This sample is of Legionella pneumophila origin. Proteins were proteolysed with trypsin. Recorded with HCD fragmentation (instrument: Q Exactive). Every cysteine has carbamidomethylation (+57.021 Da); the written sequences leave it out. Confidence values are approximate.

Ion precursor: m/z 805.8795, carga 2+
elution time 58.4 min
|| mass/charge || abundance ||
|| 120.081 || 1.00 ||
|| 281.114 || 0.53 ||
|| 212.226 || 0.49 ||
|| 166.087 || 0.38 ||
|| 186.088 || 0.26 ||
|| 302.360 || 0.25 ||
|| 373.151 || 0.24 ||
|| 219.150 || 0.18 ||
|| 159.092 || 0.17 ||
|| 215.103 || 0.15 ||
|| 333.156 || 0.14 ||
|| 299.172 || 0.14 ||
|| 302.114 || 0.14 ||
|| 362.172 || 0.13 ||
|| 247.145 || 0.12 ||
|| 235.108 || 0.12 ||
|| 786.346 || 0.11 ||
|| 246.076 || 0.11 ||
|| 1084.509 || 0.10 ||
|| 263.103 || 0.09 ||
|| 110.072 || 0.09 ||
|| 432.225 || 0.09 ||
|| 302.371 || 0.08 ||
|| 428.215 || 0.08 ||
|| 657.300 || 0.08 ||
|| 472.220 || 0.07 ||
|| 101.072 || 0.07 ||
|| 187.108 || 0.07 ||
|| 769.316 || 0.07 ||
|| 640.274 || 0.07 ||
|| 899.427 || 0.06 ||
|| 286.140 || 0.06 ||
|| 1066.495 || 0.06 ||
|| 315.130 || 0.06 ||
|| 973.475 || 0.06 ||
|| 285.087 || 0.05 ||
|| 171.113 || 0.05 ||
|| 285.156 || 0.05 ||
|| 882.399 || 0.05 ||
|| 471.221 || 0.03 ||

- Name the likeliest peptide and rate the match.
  {"WDAVNAELGQFVDF": "99%"}

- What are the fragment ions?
  101.072: imm. Q; 120.081: imm. F; 159.092: imm. W; 166.087: y1; 171.113: AV internal; 186.088: NA internal; 187.108: VD-CO internal; 215.103: VD internal; 219.150: FV-CO internal; 247.145: FV internal; 263.103: y2-H2O; 281.114: y2; 285.156: AVN internal; 286.140: DAV internal; 299.172: LGQ internal; 302.114: b2; 315.130: NAE internal; 333.156: GQF internal; 362.172: y3-H2O; 373.151: b3; 428.215: NAEL internal; 432.225: GQFV internal; 472.220: b4; 640.274: b6-NH3; 657.300: b6; 769.316: b7-NH3; 786.346: b7; 882.399: b8-NH3; 899.427: b8; 1066.495: b10-H2O; 1084.509: b10